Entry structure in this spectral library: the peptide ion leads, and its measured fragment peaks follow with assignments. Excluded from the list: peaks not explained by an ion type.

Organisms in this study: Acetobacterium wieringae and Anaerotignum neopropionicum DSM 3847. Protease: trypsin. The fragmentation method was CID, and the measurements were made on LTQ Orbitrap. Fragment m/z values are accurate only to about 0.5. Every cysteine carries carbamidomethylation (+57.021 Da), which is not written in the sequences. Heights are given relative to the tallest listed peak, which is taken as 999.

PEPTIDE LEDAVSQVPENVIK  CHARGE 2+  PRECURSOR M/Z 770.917
[
358.30 = 24 b3
429.33 = 22 b4
473.35 = 23 y4
500.27 = 35 a5
510.15 = 24 b5-H2O
528.24 = 119 b5
682.47 = 30 y6-NH3
699.50 = 999 y6
743.42 = 147 b7
798.57 = 338 y7
824.39 = 137 b8-H2O
842.43 = 368 b8
909.60 = 24 y8-NH3
926.56 = 123 y8
995.62 = 18 y9-H2O
1013.57 = 687 y9
1112.54 = 102 y10
1183.62 = 30 y11
1298.73 = 32 y12
]
Match confidence: 99%

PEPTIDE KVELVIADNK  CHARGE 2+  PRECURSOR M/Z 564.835
[
228.21 = 49 b2
243.23 = 53 y2-H2O
244.21 = 100 y2-NH3
261.15 = 650 y2
339.21 = 36 b3-H2O
357.27 = 65 b3
359.07 = 31 y3-NH3
376.30 = 100 y3
447.36 = 220 y4
453.18 = 45 b4-NH3
470.49 = 82 b4
541.40 = 43 a5
542.41 = 44 y5-H2O
551.38 = 32 b5-H2O
552.49 = 63 b5-NH3
569.55 = 68 b5
659.45 = 311 y6
660.58 = 29 y6 isotope
664.37 = 28 b6-H2O
665.36 = 52 b6-NH3
666.39 = 27 b6-NH3 isotope
682.45 = 233 b6
683.56 = 70 b6 isotope
753.49 = 166 b7
772.38 = 256 y7
773.54 = 55 y7 isotope
850.59 = 31 b8-H2O
851.50 = 51 b8-NH3
868.40 = 999 b8
869.41 = 277 b8 isotope
883.48 = 45 y8-H2O
901.41 = 591 y8
902.59 = 85 y8 isotope
982.48 = 113 b9
1000.57 = 571 y9
1001.44 = 116 y9 isotope
]
Match confidence: 99%

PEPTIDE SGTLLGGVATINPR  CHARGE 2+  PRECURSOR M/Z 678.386
[
272.22 = 181 y2
359.25 = 103 b4
368.46 = 46 y3-H2O
369.31 = 113 y3-NH3
386.38 = 382 y3
511.21 = 111 b6-H2O
568.61 = 46 b7-H2O
583.48 = 45 y5-NH3
600.51 = 159 y5
669.38 = 757 precursor-H2O++
671.48 = 999 y6
884.71 = 859 y9
970.64 = 174 b11
1084.82 = 161 b12
]
Match confidence: 99%

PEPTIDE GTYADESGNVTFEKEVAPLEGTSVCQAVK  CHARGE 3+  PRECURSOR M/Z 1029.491
[
605.23 = 180 y5
644.87 = 277 y12++
680.25 = 130 y13++
704.41 = 70 y6
721.06 = 59 y14-H2O++
791.56 = 70 y7
864.49 = 114 b16++
890.90 = 422 b17-H2O++
899.94 = 486 b17++
949.46 = 284 y9
1060.48 = 116 y10-H2O or b20-H2O++
1069.38 = 193 b20++
1078.33 = 103 y10 or b11-NH3
1088.96 = 70 b21-H2O++
1098.04 = 72 b21++
1148.74 = 98 b22++
1181.99 = 139 y22++
1225.73 = 91 y23++
1241.80 = 205 b24++
1270.66 = 112 y12-H2O
1288.63 = 788 y12
1290.04 = 159 y24++
1322.06 = 91 b25++
1347.77 = 180 y25++
1359.51 = 327 y13
1421.03 = 107 b27++
1461.57 = 155 b28-H2O++
1470.63 = 999 b28++
1727.59 = 102 b16
1798.76 = 451 b17
]
Match confidence: 99%

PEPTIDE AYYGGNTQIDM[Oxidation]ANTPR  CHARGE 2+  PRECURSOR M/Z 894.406
[
272.32 = 156 y2
373.23 = 292 y3
487.41 = 162 y4
558.39 = 268 y5
609.19 = 86 b6-NH3
626.23 = 50 b6
695.93 = 92 y13++
705.32 = 273 y6
709.29 = 50 b7-H2O
710.48 = 132 b7-NH3
727.38 = 63 b7
777.46 = 795 y14++
803.31 = 92 y7-NH3
820.41 = 999 y7
837.23 = 103 b8-H2O
838.26 = 219 b8-NH3
855.51 = 76 b8
885.38 = 305 precursor-H2O++
933.46 = 615 y8
968.38 = 186 b9
1061.54 = 436 y9
1065.30 = 56 b10-H2O
1083.39 = 170 b10
1144.53 = 64 y10-H2O
1162.67 = 310 y10
1230.69 = 62 b11
1276.51 = 84 y11
1283.41 = 59 b12-H2O
1284.43 = 69 b12-NH3
1301.47 = 81 b12
1333.48 = 126 y12
1373.66 = 58 y13-NH3
1390.55 = 238 y13
1398.46 = 119 b13-NH3
1415.50 = 319 b13
1498.56 = 291 b14-H2O
1499.51 = 107 b14-H2O isotope
1516.63 = 301 b14
]
Match confidence: 99%